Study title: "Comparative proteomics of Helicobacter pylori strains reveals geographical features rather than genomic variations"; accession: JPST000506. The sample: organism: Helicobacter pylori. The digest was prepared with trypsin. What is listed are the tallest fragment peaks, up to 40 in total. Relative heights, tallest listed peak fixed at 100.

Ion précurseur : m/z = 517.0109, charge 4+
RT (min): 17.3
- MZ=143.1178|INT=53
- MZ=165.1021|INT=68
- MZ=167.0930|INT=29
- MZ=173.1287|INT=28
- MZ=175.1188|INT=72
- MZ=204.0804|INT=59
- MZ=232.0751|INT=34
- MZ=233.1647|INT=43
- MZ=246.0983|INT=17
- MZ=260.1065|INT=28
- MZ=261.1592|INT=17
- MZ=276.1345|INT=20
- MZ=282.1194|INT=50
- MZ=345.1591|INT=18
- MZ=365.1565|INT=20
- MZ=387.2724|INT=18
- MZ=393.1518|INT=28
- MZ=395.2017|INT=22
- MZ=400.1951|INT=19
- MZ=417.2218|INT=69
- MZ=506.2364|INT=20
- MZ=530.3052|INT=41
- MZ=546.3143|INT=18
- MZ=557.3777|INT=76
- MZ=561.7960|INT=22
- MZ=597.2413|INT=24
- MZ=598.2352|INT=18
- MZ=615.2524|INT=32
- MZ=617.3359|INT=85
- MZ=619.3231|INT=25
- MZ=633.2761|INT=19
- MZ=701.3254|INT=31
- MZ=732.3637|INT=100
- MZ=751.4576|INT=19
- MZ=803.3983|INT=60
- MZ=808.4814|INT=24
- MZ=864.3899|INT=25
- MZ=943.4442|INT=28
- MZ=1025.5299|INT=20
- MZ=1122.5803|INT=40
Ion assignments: y1 +R = 175.12, y3 +IV = 387.27, y5 +GI = 557.38, y6 +H[Carbamidomethyl] = 751.46, y7 +G = 808.48, y9 +GC[Carbamidomethyl] = 1025.53, y10 +P = 1122.58, y10++ = 561.80, b2 +FQ = 276.13, b8 = 943.44, GSH internal = 282.12, GSHL internal = 395.20
Leading candidate: FQGSHLLC[Carbamidomethyl]PGC[Carbamidomethyl]GH[Carbamidomethyl]GIIVR (40%); alternatively anything else (60%)
Observed mass: 2064.014 Da